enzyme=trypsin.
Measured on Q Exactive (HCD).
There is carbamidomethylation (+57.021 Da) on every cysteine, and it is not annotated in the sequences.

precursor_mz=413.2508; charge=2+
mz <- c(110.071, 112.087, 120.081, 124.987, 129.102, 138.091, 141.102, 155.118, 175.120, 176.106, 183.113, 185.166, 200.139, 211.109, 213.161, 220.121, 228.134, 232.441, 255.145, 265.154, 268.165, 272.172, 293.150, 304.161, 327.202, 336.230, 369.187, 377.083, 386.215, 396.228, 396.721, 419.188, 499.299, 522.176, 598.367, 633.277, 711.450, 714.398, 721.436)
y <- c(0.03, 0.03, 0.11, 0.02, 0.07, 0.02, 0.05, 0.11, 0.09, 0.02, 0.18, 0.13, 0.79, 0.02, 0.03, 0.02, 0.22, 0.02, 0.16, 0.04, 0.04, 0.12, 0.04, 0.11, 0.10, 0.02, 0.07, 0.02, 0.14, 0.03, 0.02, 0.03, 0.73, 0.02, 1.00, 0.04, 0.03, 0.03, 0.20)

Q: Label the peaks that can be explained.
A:
175.120 y1 +R
272.172 y2 +P
386.215 y3 +N
499.299 y4 +L
598.367 y5 +V
711.450 y6 +L
228.134 b2 +NL
327.202 b3 +V
255.145 y2-NH3
369.187 y3-NH3
211.109 b2-NH3
200.139 a2
185.166 internal-LV-CO
213.161 internal-LV
112.087 immonium R-NH3

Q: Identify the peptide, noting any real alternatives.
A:
1. NLVLNPR: very high

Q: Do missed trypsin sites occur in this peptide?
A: It has none.

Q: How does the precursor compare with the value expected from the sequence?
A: The mass error is +0.3 ppm, as the calculated m/z is 413.2507.

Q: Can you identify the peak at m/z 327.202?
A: That's b3 at m/z 327.202, in other words the first 3 residues (NLV), charge 1+.

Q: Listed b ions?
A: b2 and b3.